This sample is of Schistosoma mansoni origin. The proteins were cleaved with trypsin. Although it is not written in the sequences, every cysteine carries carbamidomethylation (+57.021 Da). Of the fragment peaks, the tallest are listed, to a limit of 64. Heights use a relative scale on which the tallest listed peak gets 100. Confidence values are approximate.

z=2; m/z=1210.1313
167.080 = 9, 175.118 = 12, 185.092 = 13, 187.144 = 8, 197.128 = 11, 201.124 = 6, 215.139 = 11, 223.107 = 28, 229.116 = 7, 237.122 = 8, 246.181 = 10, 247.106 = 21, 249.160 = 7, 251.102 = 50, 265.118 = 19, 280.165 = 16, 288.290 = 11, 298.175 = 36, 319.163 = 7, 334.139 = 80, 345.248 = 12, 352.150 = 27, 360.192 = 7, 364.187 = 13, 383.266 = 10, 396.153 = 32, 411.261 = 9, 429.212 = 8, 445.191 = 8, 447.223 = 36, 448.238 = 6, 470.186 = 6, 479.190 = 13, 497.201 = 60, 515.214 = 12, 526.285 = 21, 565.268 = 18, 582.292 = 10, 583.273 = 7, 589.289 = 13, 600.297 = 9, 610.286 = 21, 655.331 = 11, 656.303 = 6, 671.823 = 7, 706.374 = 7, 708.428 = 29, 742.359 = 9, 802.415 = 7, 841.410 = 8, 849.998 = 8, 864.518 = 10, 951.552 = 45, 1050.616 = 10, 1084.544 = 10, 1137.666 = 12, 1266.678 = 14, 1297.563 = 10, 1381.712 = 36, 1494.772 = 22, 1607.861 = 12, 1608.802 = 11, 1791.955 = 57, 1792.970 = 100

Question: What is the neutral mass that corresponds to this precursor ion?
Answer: 2418.248 Da, found by subtracting 1.00728 from the m/z and multiplying the difference by 2.

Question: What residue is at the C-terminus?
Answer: Lysine [K].

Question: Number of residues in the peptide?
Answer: Length: 22 residues.

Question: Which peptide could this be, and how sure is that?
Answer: YSYTLPSLIDESVSGVYSLVVK [near certain]

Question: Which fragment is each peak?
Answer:
223.107 a2
246.181 y2
251.102 b2
280.165 internal LPS-18
298.175 internal LPS
334.139 internal SYT-18
345.248 y3
352.150 internal SYT
364.187 internal YSL
396.153 b3-18
411.261 internal LPSL
445.191 internal IDES
497.201 b4-18
515.214 b4
526.285 internal PSLID
610.286 b5-18
655.331 internal PSLIDE
708.428 y6
864.518 y8
951.552 y9
1050.616 y10
1137.666 y11
1266.678 y12
1381.712 y13
1607.861 y15
1791.955 y17
1792.970 y17+i

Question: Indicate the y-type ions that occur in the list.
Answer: y2, y3, y6, y8, y9, y10, y11, y12, y13, y15 and y17.

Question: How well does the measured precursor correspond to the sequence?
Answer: Theory gives m/z 1210.1358; the error is then -3.7 ppm.